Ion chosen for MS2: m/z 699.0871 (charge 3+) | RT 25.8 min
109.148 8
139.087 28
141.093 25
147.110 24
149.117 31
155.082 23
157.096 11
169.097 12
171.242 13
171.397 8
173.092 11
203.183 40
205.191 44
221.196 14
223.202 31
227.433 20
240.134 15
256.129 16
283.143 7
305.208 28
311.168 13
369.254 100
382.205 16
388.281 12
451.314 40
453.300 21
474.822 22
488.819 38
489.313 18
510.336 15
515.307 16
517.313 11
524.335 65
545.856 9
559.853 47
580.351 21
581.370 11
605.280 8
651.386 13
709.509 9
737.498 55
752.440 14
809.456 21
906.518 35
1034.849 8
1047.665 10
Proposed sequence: (+304.21)-K(+304.21)PAAAAAPGTAEK(+304.21)
Estimated probability: 99%
Elemental formula: C72[13C]21H159N24[15N]3O26
Calculated mass: 2094.2565 Da
Error: -8.1 ppm
Intensity explained: 54%
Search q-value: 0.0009
Source protein: Serpin H1 (SERPINH1, A0A452DNR6)
Location: 23-35
Precursor neutral mass: 2094.239 Da
Residues whose order the peaks leave open: P2-A3
Fragment assignments: 451.314 y_1 | 580.351 y_2 | 651.386 y_3 | 752.440 y_4 | 809.456 y_5 | 906.518 y_6 | 737.498 b_1 | 369.254 b_1++ | 453.300 b_3++ | 488.819 b_4++ | 1047.665 b_5 | 524.335 b_5++ | 559.853 b_6++ | 709.509 a_1 | 173.092 internal TA | 256.129 internal PGT | 311.168 internal PAAA | 382.205 internal PAAAA | 305.208 intact tag

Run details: Species of origin: Capra hircus. Experimental condition: strain: Anhui white goat; material: ovary; itraq mix: prepubertal and pubertal ovaries. Protease: trypsin. The peptides were measured on Q Exactive HF.